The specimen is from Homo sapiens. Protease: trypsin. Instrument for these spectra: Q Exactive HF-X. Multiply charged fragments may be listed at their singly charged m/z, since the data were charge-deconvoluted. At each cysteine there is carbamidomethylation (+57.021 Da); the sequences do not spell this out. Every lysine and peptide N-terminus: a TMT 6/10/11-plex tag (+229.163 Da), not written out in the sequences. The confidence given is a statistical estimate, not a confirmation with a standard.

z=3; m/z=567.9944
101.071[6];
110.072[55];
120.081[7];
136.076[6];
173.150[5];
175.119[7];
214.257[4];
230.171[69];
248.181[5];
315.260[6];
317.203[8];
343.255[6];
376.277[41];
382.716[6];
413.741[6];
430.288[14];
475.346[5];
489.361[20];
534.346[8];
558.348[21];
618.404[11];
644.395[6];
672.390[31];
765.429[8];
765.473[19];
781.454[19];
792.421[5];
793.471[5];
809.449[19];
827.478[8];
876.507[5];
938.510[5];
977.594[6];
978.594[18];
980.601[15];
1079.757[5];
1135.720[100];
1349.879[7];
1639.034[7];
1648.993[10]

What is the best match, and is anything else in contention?
1) SLQNHQFELK (prob. 0.99)

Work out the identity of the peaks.
101.071 imm(Q)
110.072 imm(H)
120.081 imm(F)
230.171 intact tag
317.203 b1
376.277 y1
430.288 b2
489.361 y2
558.348 b3
618.404 y3
644.395 a4
672.390 b4
765.473 y4
781.454 a5
792.421 b5-NH3
809.449 b5
876.507 y5-NH3

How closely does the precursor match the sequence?
The theoretical value, m/z 567.9945, yields a relative error of -0.1 ppm.